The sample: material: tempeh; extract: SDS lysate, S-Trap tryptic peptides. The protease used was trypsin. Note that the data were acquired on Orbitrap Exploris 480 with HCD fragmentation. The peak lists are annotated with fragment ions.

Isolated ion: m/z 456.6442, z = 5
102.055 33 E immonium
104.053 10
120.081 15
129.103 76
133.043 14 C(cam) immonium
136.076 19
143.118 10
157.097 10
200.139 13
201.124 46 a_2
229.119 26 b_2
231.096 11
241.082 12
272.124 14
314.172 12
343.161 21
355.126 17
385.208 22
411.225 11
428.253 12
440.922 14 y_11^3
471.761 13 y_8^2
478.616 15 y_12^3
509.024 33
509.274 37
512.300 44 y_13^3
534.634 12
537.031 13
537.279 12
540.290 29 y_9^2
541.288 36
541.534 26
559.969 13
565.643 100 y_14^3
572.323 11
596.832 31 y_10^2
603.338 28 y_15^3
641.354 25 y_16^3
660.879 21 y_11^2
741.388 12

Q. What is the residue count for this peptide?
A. Its length is 19 residues.

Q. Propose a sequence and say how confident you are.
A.
  VEENIC(+57.02)TLKLHENIARPSR, secure, 99%

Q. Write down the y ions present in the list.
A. y8, y9, y10, y11, y12, y13, y14, y15 and y16.

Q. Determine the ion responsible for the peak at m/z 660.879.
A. The annotation at m/z 660.879 is y_11^2, which stands for the last 11 residues (KLHENIARPSR), charge 2+.

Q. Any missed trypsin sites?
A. Uncut after K9; total 1.

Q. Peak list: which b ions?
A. b2.